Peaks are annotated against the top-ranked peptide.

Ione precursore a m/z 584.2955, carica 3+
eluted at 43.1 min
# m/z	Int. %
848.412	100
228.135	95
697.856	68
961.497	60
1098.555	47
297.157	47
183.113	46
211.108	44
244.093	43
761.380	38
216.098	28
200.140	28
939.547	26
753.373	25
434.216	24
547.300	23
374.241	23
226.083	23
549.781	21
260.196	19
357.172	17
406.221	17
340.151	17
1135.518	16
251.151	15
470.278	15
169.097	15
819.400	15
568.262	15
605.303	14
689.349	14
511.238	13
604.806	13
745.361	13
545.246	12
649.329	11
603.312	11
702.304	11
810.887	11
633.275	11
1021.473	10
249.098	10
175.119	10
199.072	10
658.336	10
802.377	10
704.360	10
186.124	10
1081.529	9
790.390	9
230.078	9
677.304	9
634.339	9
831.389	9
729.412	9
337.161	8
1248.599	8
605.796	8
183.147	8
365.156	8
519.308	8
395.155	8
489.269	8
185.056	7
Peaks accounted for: y2 260.20 | y3 374.24 | y4 489.27 | y5 603.31 | y6 704.36 | y7 761.38 | y8 848.41 | y9 961.50 | y10 1098.56 | y10^2 549.78 | y12^2 649.33 | y13^2 697.86 | y15^2 819.40 | b2 228.14 | b7 790.39 | y8-17 831.39 | y10-17 1081.53 | y11-18^2 604.81 | y11-17^2 605.30 | y13-17^2 689.35 | y14-18^2 753.37 | y15-17^2 810.89 | b2-17 211.11 | b3-17 340.15 | a2 200.14 | int. PA 169.10 | int. TN 216.10 | int. NE-18 226.08 | int. ND 230.08 | int. NE 244.09 | int. HL 251.15 | int. PAQ 297.16 | int. AQH 337.16 | int. PAQH 434.22 | int. PAQHL 547.30
Putative IDs:
#1 INEPAQHLSGTNDNIK (prob. 99%)
Monoisotopic mass: 1749.8646 Da | Precursor error: +0.1 ppm | Explained intensity: 72% | Measured neutral mass: 1749.865 Da | Order not fixed by the main ion series: A5-Q6, I15-K16

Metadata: Origin (species): Bombyx mori. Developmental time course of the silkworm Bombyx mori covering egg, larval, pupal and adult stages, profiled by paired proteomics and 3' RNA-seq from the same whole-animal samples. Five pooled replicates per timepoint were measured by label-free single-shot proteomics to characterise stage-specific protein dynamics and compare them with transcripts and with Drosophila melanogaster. Experimental condition: material: whole animal; time: egg, freshly laid (white); stage: egg. Digestion: trypsin. The instrument in this experiment was Orbitrap Exploris 480; ions were fragmented by HCD.